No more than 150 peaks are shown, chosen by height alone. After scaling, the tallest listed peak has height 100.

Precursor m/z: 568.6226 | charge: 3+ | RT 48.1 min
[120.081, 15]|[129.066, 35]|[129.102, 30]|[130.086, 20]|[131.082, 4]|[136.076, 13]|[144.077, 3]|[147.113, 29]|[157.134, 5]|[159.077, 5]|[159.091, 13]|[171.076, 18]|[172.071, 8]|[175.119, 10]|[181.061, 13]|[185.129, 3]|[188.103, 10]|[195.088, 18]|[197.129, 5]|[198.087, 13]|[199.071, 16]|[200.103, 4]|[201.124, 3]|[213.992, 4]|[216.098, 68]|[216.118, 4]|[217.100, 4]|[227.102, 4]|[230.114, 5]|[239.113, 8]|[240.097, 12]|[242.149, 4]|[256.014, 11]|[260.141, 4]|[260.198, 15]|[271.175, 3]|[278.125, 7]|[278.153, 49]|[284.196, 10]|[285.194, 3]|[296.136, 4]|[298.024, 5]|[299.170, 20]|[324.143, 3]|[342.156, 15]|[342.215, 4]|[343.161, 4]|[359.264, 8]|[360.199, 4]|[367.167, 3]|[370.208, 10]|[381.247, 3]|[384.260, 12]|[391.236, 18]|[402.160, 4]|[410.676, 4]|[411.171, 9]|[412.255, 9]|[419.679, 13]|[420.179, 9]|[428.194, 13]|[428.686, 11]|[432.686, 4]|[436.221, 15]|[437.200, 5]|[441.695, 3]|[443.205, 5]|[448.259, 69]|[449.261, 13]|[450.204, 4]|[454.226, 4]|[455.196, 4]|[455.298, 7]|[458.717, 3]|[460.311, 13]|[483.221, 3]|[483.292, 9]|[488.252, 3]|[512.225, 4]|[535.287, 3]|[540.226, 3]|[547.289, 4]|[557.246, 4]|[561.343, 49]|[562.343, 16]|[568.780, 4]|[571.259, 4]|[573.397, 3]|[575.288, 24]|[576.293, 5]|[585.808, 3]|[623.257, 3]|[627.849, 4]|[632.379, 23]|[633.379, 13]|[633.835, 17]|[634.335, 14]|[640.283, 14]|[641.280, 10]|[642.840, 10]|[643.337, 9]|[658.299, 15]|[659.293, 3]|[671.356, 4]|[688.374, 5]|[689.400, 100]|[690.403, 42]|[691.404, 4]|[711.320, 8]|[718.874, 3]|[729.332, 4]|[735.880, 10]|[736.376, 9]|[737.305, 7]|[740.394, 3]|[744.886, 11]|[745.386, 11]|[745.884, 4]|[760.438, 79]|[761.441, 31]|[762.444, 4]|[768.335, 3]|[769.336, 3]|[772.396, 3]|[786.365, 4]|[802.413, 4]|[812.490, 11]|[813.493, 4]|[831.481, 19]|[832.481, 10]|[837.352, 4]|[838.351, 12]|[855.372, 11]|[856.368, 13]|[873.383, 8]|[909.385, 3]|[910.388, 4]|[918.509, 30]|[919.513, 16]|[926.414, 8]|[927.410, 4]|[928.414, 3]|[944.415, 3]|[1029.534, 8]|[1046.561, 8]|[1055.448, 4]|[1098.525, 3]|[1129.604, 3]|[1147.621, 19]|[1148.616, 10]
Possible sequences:
1. TNFGHTQSAAGALGLMK - very high
Mods: none
Chemical formula: C73H118N22O23S
Bonds covered: 15 of 16
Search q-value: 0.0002
Protein: Mycocerosic acid synthase-like polyketide synthase (pks5, O53901)
Protein positions: 352-368
Taxon: Mycobacterium tuberculosis
Residues whose order the peaks leave open: T1-N2
Annotated peaks: 147.113 = y1 +K; 278.153 = y2 +M; 391.236 = y3 +L; 448.259 = y4 +G; 561.343 = y5 +L; 632.379 = y6 +A; 689.400 = y7 +G; 760.438 = y8 +A; 831.481 = y9 +A; 918.509 = y10 +S; 1046.561 = y11 +Q; 1147.621 = y12 +T; 642.840 = y13^2+ +H; 671.356 = y14^2+ +G; 744.886 = y15^2+ +F; 216.098 = b2 +TN; 557.246 = b5 +FGH; 658.299 = b6 +T; 873.383 = b8 +QS; 437.200 = b8^2+; 944.415 = b9 +A; 129.102 = y1-H2O; 130.086 = y1-NH3; 260.141 = y2-H2O; 216.118 = y4-NH3^2+; 1029.534 = y11-NH3; 1129.604 = y12-H2O; 633.835 = y13-H2O^2+; 735.880 = y15-H2O^2+; 198.087 = b2-H2O; 199.071 = b2-NH3; 540.226 = b5-NH3; 640.283 = b6-H2O; 768.335 = b7-H2O; 769.336 = b7-NH3; 855.372 = b8-H2O; 856.368 = b8-NH3; 428.194 = b8-H2O^2+; 428.686 = b8-NH3^2+; 926.414 = b9-H2O; 1055.448 = b11-NH3; 188.103 = a2; 129.066 = int. AG; 131.082 = int. SA-CO; 157.134 = int. AL-CO; 159.077 = int. SA; 185.129 = int. AL; 195.088 = int. GH; 200.103 = int. AAG; 230.114 = int. TQ; 239.113 = int. HT; 242.149 = int. GAL; 278.125 = int. GHT-H2O; 284.196 = int. LGL; 296.136 = int. GHT; 299.170 = int. GALG; 342.156 = int. FGH; 367.167 = int. HTQ; 443.205 = int. FGHT; 120.081 = imm(F); 217.100 = b2 isotope; 285.194 = int. LGL isotope; 343.161 = int. FGH isotope; 449.261 = y4 isotope; 562.343 = y5 isotope; 633.379 = y6 isotope; 634.335 = y13-H2O^2+ isotope; 641.280 = b6-H2O isotope; 643.337 = y13^2+ isotope; 659.293 = b6 isotope; 690.403 = y7 isotope; 691.404 = y7 2nd isotope; 736.376 = y15-H2O^2+ isotope; 745.386 = y15^2+ isotope; 745.884 = y15^2+ 2nd isotope; 761.441 = y8 isotope; 762.444 = y8 2nd isotope; 832.481 = y9 isotope; 919.513 = y10 isotope; 927.410 = b9-H2O isotope; 928.414 = b9-H2O 2nd isotope; 1148.616 = y12 isotope

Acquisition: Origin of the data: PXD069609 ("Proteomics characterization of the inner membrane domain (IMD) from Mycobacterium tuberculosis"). Taxon: Mycobacterium tuberculosis TBR27. Sample conditions: material: inner membrane domain fraction; medium: Middlebrook 7H9 with OADC. Proteins were digested with trypsin. Spectrometer: Q Exactive.